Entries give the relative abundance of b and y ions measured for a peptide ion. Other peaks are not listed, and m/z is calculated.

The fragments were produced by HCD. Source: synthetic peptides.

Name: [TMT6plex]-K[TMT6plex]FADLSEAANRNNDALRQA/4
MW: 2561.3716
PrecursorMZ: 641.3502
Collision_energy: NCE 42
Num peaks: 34
218.114 40 y2+
294.218 140 b1++
367.752 100 b2++
374.215 80 y3+
403.270 90 b3++
460.784 999 b4++
487.299 190 y4+
517.326 180 b5++
529.279 10 y9++
554.651 30 b11+++
558.336 480 y5+
560.842 220 b6++
586.300 10 y10++
587.428 40 b1+
621.819 50 y11++
625.363 440 b7++
630.679 20 b13+++
657.337 100 y12++
660.882 190 b8++
669.022 330 b14+++
673.363 70 y6+
692.701 90 b15+++
696.400 70 b9++
721.858 20 y13++
730.395 30 b16+++
753.422 40 b10++
787.406 70 y7+
821.916 110 y15++
879.430 30 y16++
901.449 80 y8+
914.948 20 y17++
920.561 30 b4+
988.483 30 y18++
1003.029 40 b14++

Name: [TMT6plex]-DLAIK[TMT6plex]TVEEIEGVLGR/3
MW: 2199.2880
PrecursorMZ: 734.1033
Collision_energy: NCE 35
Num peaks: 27
175.119 579 y1+
232.140 200 y2+
345.197 839 b1+
444.293 40 y4+
458.281 370 b2+
500.334 819 b5++
501.314 999 y5+
529.318 539 b3+
550.858 709 b6++
600.392 719 b7++
630.357 190 y6+
642.402 240 b4+
664.913 609 b8++
729.434 909 b9++
743.441 250 y7+
779.954 190 y12++
785.976 280 b10++
836.496 180 y13++
850.498 360 b11++
872.014 160 y14++
879.008 509 b12++
928.543 480 b13++
985.085 60 b14++
1001.526 210 y9+
1013.595 160 b15++
1100.595 90 y10+
1201.642 130 y11+

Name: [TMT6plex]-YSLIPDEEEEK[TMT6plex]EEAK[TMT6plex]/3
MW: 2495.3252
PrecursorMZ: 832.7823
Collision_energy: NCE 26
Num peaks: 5
706.434 749 b4+
789.917 749 y9++
895.957 999 y11++
918.513 250 b6+
1052.557 250 y14++

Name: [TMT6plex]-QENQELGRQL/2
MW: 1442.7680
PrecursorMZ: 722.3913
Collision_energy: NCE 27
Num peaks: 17
260.160 100 y2+
358.229 300 b1+
416.262 30 y3+
473.283 120 y4+
487.271 290 b2+
586.367 500 y5+
592.815 999 b8++
601.314 100 b3+
656.844 460 b9++
715.410 60 y6+
729.373 120 b4+
843.468 40 y7+
858.415 430 b5+
957.511 150 y8+
971.500 170 b6+
1028.521 40 b7+
1086.554 130 y9+

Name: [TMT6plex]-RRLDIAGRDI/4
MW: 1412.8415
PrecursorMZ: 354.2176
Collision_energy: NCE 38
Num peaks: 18
132.102 20 y1+
181.462 110 b2+++
193.639 10 b1++
219.157 30 b3+++
247.129 30 y2+
257.499 999 b4+++
271.690 50 b2++
295.194 10 b5+++
328.232 20 b3++
337.880 20 b7+++
385.745 210 b4++
442.287 20 b5++
460.251 130 y4+
477.806 20 b6++
506.317 40 b7++
531.289 280 y5+
644.373 110 y6+
759.400 10 y7+

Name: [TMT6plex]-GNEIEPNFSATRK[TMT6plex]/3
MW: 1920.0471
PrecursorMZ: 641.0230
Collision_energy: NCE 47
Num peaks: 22
266.692 30 y2++
287.192 220 b1+
317.216 20 y3++
352.734 20 y4++
376.276 430 y1+
396.250 20 y5++
401.235 330 b2+
469.785 20 y6++
530.277 999 b3+
532.377 10 y2+
575.333 100 y8++
643.361 260 b4+
704.462 10 y4+
772.404 300 b5+
773.397 100 b12++
791.494 30 y5+
869.457 10 b6+
938.562 20 y6+
983.500 50 b7+
1052.605 20 y7+
1149.658 80 y8+
1278.700 20 y9+

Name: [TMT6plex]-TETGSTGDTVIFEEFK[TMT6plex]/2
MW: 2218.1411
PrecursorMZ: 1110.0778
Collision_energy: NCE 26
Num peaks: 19
331.218 410 b1+
376.276 909 y1+
460.260 809 b2+
523.344 889 y2+
561.308 430 b3+
618.330 270 b4+
652.387 739 y3+
705.362 330 b5+
781.429 280 y4+
806.409 230 b6+
863.431 100 b7+
928.498 529 y5+
978.458 999 b8+
1041.582 340 y6+
1079.505 220 b9+
1178.574 260 b10+
1241.698 420 y8+
1291.658 200 b11+
1567.769 60 b13+

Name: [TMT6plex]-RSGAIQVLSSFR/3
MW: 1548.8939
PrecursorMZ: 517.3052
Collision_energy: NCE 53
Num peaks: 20
175.119 999 y1+
193.639 200 b1++
237.155 90 b2++
265.666 270 b3++
301.185 360 b4++
322.187 140 y2+
357.727 190 b5++
386.271 120 b1+
409.219 150 y3+
421.756 659 b6++
471.290 80 b7++
473.303 30 b2+
496.251 380 y4+
530.325 270 b3+
601.362 380 b4+
609.336 280 y5+
708.404 110 y6+
714.446 220 b5+
836.462 30 y7+
842.505 170 b6+

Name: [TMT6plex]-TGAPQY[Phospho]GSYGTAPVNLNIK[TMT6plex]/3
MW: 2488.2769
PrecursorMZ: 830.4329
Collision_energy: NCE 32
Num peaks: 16
331.218 60 b1+
376.276 939 y1+
459.276 719 b3+
489.360 320 y2+
513.829 470 y7++
603.403 609 y3+
684.388 360 b5+
716.487 240 y4+
927.417 150 b6+
929.598 90 y6+
984.439 110 b7+
1026.651 999 y7+
1071.471 210 b8+
1097.688 90 y8+
1234.534 90 b9+
1463.641 120 b12+

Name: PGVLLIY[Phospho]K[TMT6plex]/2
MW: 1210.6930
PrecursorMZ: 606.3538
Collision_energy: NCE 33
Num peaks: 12
155.081 509 b2+
254.150 999 b3+
367.234 430 b4+
376.276 220 y1+
423.240 70 y4++
479.782 20 y5++
480.318 180 b5+
593.402 30 b6+
619.305 450 y2+
732.389 410 y3+
845.474 320 y4+
958.558 70 y5+